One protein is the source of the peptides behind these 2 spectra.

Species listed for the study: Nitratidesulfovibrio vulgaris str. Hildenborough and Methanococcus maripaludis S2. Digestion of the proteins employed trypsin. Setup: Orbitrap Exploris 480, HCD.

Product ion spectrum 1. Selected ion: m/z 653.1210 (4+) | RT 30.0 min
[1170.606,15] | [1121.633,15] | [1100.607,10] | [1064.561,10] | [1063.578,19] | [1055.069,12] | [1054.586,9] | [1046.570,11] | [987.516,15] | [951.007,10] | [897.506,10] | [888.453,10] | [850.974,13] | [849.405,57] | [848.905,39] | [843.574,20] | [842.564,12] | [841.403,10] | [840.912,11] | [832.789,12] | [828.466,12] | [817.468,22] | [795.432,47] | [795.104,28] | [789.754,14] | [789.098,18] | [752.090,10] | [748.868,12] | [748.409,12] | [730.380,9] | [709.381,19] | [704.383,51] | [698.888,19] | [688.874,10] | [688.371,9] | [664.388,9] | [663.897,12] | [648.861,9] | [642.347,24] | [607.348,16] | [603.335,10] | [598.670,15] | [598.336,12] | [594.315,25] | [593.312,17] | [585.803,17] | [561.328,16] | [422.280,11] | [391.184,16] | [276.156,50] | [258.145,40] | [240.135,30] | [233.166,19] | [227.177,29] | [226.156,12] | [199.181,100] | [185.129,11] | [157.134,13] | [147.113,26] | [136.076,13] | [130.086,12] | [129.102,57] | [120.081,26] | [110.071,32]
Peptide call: LIEKPKFEEVIITDHITLVDEK, 99%
What each peak is: 110.071 is immonium H | 120.081 is immonium F | 129.102 is y1-H2O+ | 130.086 is y1-NH3+ | 147.113 is y1+ | 199.181 is a2+ | 226.156 is internal-KP | 227.177 is b2+ | 258.145 is y2-H2O+ | 276.156 is y2+ | 391.184 is y3+ | 585.803 is y10++ | 598.336 is b15+++ | 598.670 is b15+++ M+1 | 603.335 is y5+ | 607.348 is b10++ | 642.347 is y11++ | 648.861 is parent-NH3++++ | 663.897 is b11++ | 698.888 is y12++ | 704.383 is y6+ | 709.381 is y18+++ | 730.380 is internal-PKFEEV | 748.409 is y13++ | 752.090 is y19+++ | 795.104 is y20+++ | 795.432 is y20+++ M+1 | 817.468 is y7+ | 828.466 is b14++ | 832.789 is y21+++ | 951.007 is y16++ | 1054.586 is y18-H2O++ | 1055.069 is y18-NH3++ | 1063.578 is y18++ | 1170.606 is y10+

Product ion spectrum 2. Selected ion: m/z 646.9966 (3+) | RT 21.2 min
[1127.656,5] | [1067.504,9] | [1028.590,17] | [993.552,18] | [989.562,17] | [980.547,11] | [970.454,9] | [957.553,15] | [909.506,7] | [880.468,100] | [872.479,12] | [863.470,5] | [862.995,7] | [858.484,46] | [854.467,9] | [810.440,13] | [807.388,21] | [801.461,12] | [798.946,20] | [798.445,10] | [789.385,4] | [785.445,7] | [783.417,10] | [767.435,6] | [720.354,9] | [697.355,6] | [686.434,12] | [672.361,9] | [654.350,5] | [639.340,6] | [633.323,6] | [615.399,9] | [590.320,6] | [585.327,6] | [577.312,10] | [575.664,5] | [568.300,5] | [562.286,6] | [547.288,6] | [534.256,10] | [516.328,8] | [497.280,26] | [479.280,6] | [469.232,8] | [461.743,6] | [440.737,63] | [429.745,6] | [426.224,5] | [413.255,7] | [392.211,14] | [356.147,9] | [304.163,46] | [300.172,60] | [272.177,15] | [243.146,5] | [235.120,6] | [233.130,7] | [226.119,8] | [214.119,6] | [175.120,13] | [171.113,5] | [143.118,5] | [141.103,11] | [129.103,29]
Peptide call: KDEIVSISPYSSASEAQK, 99%
What each peak is: 129.103 is y1-H2O+ | 226.119 is b2-H2O+ | 235.120 is b4-NH3++ | 356.147 is b3-NH3+ | 469.232 is b4-NH3+ | 534.256 is y10++ | 562.286 is y5+ | 568.300 is b5-NH3+ | 585.327 is b5+ | 633.323 is y6+ | 654.350 is b6-H2O+ | 672.361 is b6+ | 720.354 is y7+ | 767.435 is b7-H2O+ | 785.445 is b7+ | 789.385 is y8-H2O+ | 807.388 is y8+ | 854.467 is b8-H2O+ | 872.479 is b8+ | 970.454 is y9+ | 1067.504 is y10+
Apparently also in the isolation window: LWLPHVKDER [z=2] - 175.120 is y1+ | 300.172 is b2+ | 304.163 is y2+ | 413.255 is b3+ | 547.288 is y4+ | 783.417 is y6+ | 880.468 is y7+ | 989.562 is b8+ | 993.552 is y8+

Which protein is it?
CBS domain Related protein (MMP0420, Q6M051, Methanococcus maripaludis).

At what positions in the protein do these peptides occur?
KDEIVSISPYSSASEAQK (126-143), LIEKPKFEEVIITDHITLVDEK (271-292).

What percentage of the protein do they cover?
covered=40; length=321 residues; coverage=12%